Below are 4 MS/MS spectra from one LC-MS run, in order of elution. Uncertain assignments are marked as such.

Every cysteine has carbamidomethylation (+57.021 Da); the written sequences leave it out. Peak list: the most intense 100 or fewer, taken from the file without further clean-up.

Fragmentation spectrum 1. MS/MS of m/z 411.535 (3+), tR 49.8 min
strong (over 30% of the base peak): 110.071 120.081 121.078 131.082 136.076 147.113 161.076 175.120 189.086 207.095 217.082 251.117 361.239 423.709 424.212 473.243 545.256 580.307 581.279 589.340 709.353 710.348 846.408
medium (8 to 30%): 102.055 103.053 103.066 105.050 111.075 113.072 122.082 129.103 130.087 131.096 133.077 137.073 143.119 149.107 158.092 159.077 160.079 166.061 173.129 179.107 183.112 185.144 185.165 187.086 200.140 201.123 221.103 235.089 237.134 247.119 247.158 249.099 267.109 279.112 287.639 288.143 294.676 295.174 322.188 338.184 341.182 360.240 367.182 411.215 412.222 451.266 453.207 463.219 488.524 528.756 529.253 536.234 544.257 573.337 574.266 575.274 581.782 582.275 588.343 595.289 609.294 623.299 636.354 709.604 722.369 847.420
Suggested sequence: ASEVHEEIYR, probability 0.99
Molecular formula: C53H81N15O19
Measured neutral mass: 1231.583 Da
Labelled peaks: 102.055 (immonium E), 110.071 (immonium H), 111.075 (immonium H 13C), 131.082 (a(2)+), 136.076 (immonium Y), 158.092 (y(1)-NH3+), 159.077 (b(2)+), 175.120 (y(1)+), 338.184 (y(2)+), 423.709 (y(6)++), 424.212 (y(6)++ 13C), 451.266 (y(3)+), 453.207 (SEVH internal), 473.243 (y(7)++), 528.756 (y(8)-H2O++), 529.253 (y(8)-NH3++), 580.307 (y(4)+), 581.279 (y(9)++), 581.782 (y(9)++ 13C), 709.353 (y(5)+), 846.408 (y(6)+)

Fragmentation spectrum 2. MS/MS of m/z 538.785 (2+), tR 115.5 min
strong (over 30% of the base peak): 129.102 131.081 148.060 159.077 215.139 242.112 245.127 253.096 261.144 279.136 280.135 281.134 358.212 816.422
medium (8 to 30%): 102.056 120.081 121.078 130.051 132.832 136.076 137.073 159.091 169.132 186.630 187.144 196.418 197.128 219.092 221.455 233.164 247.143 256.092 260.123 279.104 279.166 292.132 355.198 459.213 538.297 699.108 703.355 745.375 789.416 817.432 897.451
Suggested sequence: KEAWTSLLE, probability 0.90
Molecular formula: C49H77N11O16
Measured neutral mass: 1075.555 Da
Labelled peaks: 102.056 (immonium E), 130.051 (y(1)-H2O+), 148.060 (y(1)+), 159.091 (immonium W), 261.144 (y(2)+), 703.355 (b(6)+), 816.422 (b(7)+), 817.432 (b(7)+ 13C)

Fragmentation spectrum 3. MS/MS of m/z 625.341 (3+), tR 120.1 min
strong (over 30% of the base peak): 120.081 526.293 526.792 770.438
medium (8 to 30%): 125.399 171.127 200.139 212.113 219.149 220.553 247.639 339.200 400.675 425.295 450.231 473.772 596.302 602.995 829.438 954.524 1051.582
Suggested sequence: QVPAAVEGAPPSPVEGQIK, probability 0.60
Measured neutral mass: 1873.001 Da
Labelled peaks: 200.139 (a(2)+), 339.200 (VPAA internal), 450.231 (b(5)-NH3+), 526.293 (y(10)++), 526.792 (y(10)++ 13C), 770.438 (y(7)+), 954.524 (y(9)+), 1051.582 (y(10)+)

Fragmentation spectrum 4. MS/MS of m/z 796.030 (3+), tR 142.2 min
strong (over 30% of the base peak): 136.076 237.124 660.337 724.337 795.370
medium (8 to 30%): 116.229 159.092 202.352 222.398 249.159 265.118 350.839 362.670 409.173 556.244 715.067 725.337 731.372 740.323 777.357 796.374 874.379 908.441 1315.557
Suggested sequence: TYNFDNM(+15.99)KDGLYIAPAFM(+15.99)DK, probability 0.90
Molecular formula: C107H156N24O34S2
Measured neutral mass: 2385.068 Da
Labelled peaks: 136.076 (immonium Y), 237.124 (a(2)+), 265.118 (b(2)+), 362.670 (y(6)++), 409.173 (y(3)+), 556.244 (y(4)+), 660.337 (y(6)-CH4SO+), 724.337 (y(6)+), 725.337 (y(6)+ 13C), 731.372 (y(7)-CH4SO+), 777.357 (y(7)-H2O+), 908.441 (y(8)+), 1315.557 (b(11)+)

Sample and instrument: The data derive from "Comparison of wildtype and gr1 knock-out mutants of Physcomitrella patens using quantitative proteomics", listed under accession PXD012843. organism=Physcomitrium patens. The study asks how loss of the plastid/mitochondrial glutathione reductase GR1 affects the moss proteome and redox balance. Wild-type background (redox sensor line) and gr1 knockout protonema were metabolically labelled with 15N and mixed, under low light or after 1 h of high light, with one label swap per light condition. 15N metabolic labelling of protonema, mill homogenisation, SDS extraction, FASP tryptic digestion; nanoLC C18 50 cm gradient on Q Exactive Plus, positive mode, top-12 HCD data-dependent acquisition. Recorded for this sample: material: protonema; treatment: low light; mixed genotypes: wild type background (plastid roGFP2 sensor line) and gr1 knockout. Enzyme used for proteolysis: trypsin. The technique used to fragment the peptides was HCD.